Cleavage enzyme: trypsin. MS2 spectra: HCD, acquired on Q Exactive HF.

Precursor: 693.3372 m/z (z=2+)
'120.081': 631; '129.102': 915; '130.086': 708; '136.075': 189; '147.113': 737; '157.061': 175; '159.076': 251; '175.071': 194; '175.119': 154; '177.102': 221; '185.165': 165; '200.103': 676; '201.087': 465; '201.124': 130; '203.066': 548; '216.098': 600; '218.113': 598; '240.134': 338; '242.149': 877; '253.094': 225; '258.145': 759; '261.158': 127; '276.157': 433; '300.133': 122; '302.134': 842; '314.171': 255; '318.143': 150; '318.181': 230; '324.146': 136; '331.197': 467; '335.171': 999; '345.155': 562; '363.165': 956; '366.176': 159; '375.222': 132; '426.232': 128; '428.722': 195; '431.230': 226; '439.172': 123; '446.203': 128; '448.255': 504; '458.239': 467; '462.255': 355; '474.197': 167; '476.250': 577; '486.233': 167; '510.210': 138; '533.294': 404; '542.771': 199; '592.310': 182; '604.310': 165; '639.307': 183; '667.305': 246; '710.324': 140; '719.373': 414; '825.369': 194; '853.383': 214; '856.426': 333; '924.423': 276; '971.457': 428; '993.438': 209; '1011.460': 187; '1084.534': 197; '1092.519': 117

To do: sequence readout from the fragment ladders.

A precursor at m/z 693.3372 with charge 2+ means a neutral mass of 1384.660 Da.

y ions, from the C-terminus, starting at water plus a proton (19.018):
y1 147.113: +128.095 = K
y2 276.157: +129.044 = E
y3 375.222: +99.065 = V
y4 462.255: +87.033 = S
y5 533.294: +71.039 = A
y6 719.373: +186.079 = W
y7 856.426: +137.053 = H
y8 971.457: +115.031 = D
y9 1084.534: +113.077 = L/I
The last y ion falls 301.13 short of MH+, which corresponds to unidentified residues

b ions in order from the N-terminus, measured from a proton (1.007):
b2 203.066: +202.059 = tentatively A + M, or C + V, or D + S, order unknown
b3 302.134: +99.068 = V
b? 667.305: +365.171 = unidentified residues
b? 853.383: +186.078 = W
b? 924.423: +71.040 = A
b? 1011.460: +87.037 = S
Final b -> MH+ less water: 356.20 = unidentified residues

Combined: [202.059]VLDHWASVEK. These steps give only the mass of each gap. Read L as L or I.

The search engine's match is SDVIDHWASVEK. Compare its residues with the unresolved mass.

- SD: calculated 202.059, observed 202.059
Peptide mass: 1384.662 Da (calculated).

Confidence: very high
Assignments:
m/z 147.113: y1
m/z 276.157: y2
m/z 375.222: y3
m/z 462.255: y4
m/z 533.294: y5
m/z 719.373: y6
m/z 856.426: y7
m/z 428.722: y7^2
m/z 971.457: y8
m/z 486.233: y8^2
m/z 1084.534: y9
m/z 542.771: y9^2
m/z 592.310: y10^2
m/z 203.066: b2
m/z 302.134: b3
m/z 667.305: b6
m/z 853.383: b7
m/z 924.423: b8
m/z 1011.460: b9
m/z 129.102: y1-H2O
m/z 130.086: y1-NH3
m/z 258.145: y2-H2O
m/z 993.438: b9-H2O
m/z 1092.519: b10-H2O
m/z 175.071: a2
m/z 639.307: a6
m/z 345.155: internal WAS
m/z 366.176: internal IDH
m/z 439.172: internal DHW
m/z 510.210: internal DHWA